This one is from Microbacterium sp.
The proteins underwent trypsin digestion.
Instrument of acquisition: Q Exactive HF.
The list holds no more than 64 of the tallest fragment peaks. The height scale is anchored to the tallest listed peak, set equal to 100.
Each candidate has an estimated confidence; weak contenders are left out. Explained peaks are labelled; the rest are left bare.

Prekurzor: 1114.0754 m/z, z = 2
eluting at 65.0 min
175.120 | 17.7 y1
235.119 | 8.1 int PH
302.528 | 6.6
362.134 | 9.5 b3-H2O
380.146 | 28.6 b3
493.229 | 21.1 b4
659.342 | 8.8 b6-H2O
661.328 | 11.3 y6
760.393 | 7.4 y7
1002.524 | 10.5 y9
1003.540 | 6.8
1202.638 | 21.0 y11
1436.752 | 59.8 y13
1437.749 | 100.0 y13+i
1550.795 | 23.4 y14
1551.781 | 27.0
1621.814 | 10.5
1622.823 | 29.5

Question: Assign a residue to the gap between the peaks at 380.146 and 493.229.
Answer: They sit 113.083 apart, and that matches leucine or isoleucine (L/I) (residue mass 113.084).

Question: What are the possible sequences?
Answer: ESYLLANPHTVEIVTQGAER
Confidence: near certain